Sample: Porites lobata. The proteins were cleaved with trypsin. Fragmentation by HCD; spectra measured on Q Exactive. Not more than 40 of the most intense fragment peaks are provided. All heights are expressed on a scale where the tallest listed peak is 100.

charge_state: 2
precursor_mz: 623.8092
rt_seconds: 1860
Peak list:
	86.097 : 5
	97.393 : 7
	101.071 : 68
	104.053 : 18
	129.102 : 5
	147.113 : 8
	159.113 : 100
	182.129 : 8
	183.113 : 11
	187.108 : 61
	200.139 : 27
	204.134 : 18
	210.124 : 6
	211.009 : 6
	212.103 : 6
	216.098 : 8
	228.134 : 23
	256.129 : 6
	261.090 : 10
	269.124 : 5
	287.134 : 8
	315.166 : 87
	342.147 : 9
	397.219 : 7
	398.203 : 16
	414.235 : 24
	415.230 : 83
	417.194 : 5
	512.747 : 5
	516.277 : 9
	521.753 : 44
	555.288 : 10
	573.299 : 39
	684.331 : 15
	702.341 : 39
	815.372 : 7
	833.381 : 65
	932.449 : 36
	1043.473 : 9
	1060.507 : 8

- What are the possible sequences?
  #1 SVQVMEGTPNGK: firm, 99%

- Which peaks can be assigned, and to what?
  159.11 = a2+, 315.17 = b3+, 415.23 = y4+, 101.07 = imm(Q), 833.38 = y8+, 187.11 = b2+, 521.75 = y10-H2O++, 573.30 = y6+, 702.34 = y7+, 932.45 = y9+, 200.14 = int. VQ-CO, 414.24 = b4+, 228.13 = int. VQ, 104.05 = imm(M), 204.13 = y2+, 398.20 = y4-NH3+, 684.33 = y7-H2O+, 261.09 = int. ME, 555.29 = y6-H2O+, 516.28 = y5+, 1043.47 = b10+, 1060.51 = y10+, 147.11 = y1+, 397.22 = y4-H2O+, 212.10 = int. PN, 256.13 = int. GTP, 129.10 = y1-H2O+, 417.19 = y8++, 269.12 = int. PNG

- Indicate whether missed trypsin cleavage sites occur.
  None.

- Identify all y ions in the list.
  y1, y2, y4, y5, y6, y7, y8, y9 and y10.

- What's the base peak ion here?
  mz=159.113; ion=a2+; description=the first 2 residues (SV), charge 1+, minus CO

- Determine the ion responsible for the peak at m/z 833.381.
  Peak m/z 833.381 -> y8+: the last 8 residues (MEGTPNGK), charge 1+.